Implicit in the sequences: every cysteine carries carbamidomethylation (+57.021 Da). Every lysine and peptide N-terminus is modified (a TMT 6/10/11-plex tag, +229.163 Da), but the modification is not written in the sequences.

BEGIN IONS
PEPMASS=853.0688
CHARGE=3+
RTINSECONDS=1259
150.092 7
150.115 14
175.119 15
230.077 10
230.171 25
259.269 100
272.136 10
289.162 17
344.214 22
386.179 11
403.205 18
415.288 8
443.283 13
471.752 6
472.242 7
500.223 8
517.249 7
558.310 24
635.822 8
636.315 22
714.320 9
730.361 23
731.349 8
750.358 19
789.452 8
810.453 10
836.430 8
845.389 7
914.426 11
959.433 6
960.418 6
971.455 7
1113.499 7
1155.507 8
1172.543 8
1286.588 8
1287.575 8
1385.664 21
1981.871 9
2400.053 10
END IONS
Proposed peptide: NVN[Deamidated]NRDNVDNNVNDNVNNNR
Match confidence: low
Alternative assignments: NVNNRDNVDN[Deamidated]NVNDNVNNNR - very low; NVNNRDN[Deamidated]VDNNVNDNVNNNR - very low
The site of the modification is ambiguous.
Protein match: Probable spore germination lipoprotein YhcN (yhcN, P54598)
Fragment assignments (top candidate):
m/z 175.119: y1
m/z 230.077: N[Deamidated]N internal
m/z 230.171: tag ion
m/z 272.136: y2-NH3
m/z 289.162: y2
m/z 344.214: b1
m/z 386.179: y3-NH3
m/z 403.205: y3
m/z 415.288: a2
m/z 443.283: b2
m/z 472.242: b6++
m/z 500.223: y4-NH3
m/z 517.249: y4
m/z 558.310: b3
m/z 636.315: b9++
m/z 730.361: y6
m/z 750.358: b11++
m/z 845.389: y7
m/z 914.426: b14++
m/z 959.433: y8
m/z 971.455: b15++
m/z 1155.507: y10-NH3
m/z 1172.543: y10
m/z 1286.588: y11
m/z 1385.664: b10
m/z 1981.871: y17-H2O

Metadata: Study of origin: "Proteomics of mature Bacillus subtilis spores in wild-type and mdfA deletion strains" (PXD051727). Biological source: Bacillus subtilis PY79. Conditions of this sample: strain: PY79; material: mature spores; extract: high pH reversed-phase peptide fraction; fraction: 1. Proteins were digested with trypsin. The experiment used Orbitrap Fusion as its mass spectrometer.